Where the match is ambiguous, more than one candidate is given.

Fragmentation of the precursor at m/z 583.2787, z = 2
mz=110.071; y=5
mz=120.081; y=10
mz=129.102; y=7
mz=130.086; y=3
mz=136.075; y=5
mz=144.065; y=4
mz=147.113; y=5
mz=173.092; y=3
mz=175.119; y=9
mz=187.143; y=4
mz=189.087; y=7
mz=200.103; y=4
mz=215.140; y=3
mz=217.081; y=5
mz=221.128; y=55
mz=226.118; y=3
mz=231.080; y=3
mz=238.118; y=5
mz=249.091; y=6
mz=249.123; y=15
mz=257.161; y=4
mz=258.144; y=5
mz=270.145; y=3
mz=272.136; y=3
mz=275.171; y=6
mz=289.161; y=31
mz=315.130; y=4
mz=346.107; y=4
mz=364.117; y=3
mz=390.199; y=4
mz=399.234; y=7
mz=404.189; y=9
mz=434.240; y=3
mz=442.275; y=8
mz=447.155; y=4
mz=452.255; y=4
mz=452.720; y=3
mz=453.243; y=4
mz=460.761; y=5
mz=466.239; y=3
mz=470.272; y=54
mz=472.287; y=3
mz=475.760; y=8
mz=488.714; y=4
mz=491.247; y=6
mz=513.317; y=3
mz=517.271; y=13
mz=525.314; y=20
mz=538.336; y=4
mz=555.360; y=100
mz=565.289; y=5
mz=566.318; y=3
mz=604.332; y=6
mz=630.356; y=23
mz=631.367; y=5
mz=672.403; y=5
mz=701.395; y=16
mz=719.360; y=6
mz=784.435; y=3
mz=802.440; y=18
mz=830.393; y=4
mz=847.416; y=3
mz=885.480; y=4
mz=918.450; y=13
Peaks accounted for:
175.119  y1
189.087  a2
217.081  b2
272.136  y2-NH3
289.161  y2
346.107  b3-H2O
364.117  b3
404.189  y3
447.155  b4-H2O
466.239  y8-H2O++
517.271  y4
630.356  y5
701.395  y6
784.435  y7-H2O
802.440  y7
885.480  y8-CH4SO
Leading candidate: DTM(+15.99)TALLDNR (very high, 99%)
Theoretical neutral mass: 1164.5445 Da
Share of listed intensity explained: 26%
Bond coverage: 8 of 9
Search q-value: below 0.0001
Neutral mass: 1164.543 Da
Residues the ladder does not order: D1-T2

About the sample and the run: The proteins underwent trypsin digestion. Setup: Q Exactive, HCD.